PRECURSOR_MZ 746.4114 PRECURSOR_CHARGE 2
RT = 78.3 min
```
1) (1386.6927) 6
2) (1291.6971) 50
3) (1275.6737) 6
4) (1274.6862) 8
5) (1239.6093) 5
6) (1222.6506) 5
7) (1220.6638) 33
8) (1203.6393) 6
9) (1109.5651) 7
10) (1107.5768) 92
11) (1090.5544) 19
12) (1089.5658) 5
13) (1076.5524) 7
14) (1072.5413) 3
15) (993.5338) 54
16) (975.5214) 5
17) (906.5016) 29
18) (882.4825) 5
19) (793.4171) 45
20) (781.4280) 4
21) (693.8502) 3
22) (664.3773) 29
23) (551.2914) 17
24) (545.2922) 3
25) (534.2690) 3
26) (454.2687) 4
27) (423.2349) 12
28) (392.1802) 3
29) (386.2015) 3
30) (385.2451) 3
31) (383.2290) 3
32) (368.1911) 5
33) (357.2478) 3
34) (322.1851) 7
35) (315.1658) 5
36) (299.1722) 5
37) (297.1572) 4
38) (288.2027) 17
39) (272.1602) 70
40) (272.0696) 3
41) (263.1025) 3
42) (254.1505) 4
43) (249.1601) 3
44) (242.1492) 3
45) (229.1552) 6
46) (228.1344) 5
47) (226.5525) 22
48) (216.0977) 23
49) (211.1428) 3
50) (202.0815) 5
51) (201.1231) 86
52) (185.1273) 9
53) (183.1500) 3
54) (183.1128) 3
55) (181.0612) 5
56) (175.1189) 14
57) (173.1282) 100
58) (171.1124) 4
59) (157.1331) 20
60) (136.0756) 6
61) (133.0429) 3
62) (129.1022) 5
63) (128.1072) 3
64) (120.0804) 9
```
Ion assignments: 175.1189 is y1, 322.1851 is y2, 423.2349 is y3, 551.2914 is y4, 664.3773 is y5, 793.4171 is y6, 906.5016 is y7, 993.5338 is y8, 1107.5768 is y9, 1220.6638 is y10, 1291.6971 is y11, 201.1231 is b2, 272.1602 is b3, 385.2451 is b4, 534.2690 is y4-NH3, 975.5214 is y8-H2O, 1089.5658 is y9-H2O, 1090.5544 is y9-NH3, 545.2922 is y9-H2O(2+), 1203.6393 is y10-NH3, 183.1128 is b2-H2O, 254.1505 is b3-H2O, 173.1282 is a2, 357.2478 is a4, 157.1331 is internal-AL-CO, 171.1124 is internal-VA, 185.1273 is internal-AL, 202.0815 is internal-NS, 228.1344 is internal-LN, 242.1492 is internal-LQ, 297.1572 is internal-LNS-H2O, 299.1722 is internal-ALN, 315.1658 is internal-LNS, 386.2015 is internal-ALNS, 120.0804 is F immonium
Sequence: TVALNSLELQTFR
Match probability: 0.99
Calculated monoisotopic mass: 1490.8093 Da | Share of listed intensity explained: 81% | Backbone bonds with an ion: 11 of 12 | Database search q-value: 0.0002 | Protein match: Carbohydrate ABC transporter permease (CBS1_09110, A0AAE5XDI3) | Position in protein: 421-433 | Residues whose order the peaks leave open: T1-V2
Likely co-fragmented peptide: SQLYDFVFYGHTHQLDIR (3+, m/z 747.04): 216.0977 is b2, 288.2027 is y2, 781.4280 is y6, 882.4825 is y7, 1076.5524 is y9, 1386.6927 is y11

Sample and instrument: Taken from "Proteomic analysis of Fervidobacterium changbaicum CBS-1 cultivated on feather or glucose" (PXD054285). The sample is from Fervidobacterium changbaicum. Recorded for this sample: strain: CBS-1; genome: CP026721. Proteins were cut into peptides with trypsin. Instrument: Orbitrap Exploris 480.